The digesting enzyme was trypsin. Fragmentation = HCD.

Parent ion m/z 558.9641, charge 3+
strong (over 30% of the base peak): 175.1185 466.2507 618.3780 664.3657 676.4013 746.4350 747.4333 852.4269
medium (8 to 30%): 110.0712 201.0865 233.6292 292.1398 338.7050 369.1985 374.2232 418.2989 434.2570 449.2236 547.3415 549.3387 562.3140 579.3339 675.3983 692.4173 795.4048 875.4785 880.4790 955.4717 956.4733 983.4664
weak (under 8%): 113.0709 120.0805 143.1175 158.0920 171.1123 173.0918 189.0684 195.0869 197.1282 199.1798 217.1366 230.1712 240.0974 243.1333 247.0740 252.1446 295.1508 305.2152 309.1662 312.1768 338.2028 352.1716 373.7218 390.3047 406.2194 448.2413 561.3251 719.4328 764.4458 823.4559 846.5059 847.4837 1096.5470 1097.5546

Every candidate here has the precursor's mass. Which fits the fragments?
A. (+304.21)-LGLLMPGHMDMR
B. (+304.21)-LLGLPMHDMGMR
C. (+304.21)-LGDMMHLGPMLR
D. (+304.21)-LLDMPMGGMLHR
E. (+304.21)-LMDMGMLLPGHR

Candidate E: (+304.21)-LMDMGMLLPGHR.

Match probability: 99%
Marked peaks: 466.2507 is y4 | 852.4269 is b5 | 664.3657 is b3 | 175.1185 is y1 | 579.3339 is y5 | 983.4664 is b6 | 692.4173 is y6 | 675.3983 is y6-NH3 | 562.3140 is y5-NH3 | 418.2989 is b1 | 110.0712 is immonium H | 233.6292 is y4++ | 449.2236 is y4-NH3 | 369.1985 is y3 | 880.4790 is y8 | 549.3387 is b2 | 795.4048 is b4 | 956.4733 is a6 isotope | 955.4717 is a6 | 292.1398 is PGH internal | 338.2028 is y6-NH3++ | 305.2152 is cleaved tag | 295.1508 is y2-NH3 | 390.3047 is a1 | 158.0920 is y1-NH3 | 195.0869 is GH internal | 352.1716 is y3-NH3 | 823.4559 is y7 | 312.1768 is y2 | 189.0684 is MG internal | 1097.5546 is b7 isotope | 448.2413 is y4-H2O | 247.0740 is MD internal | 1096.5470 is b7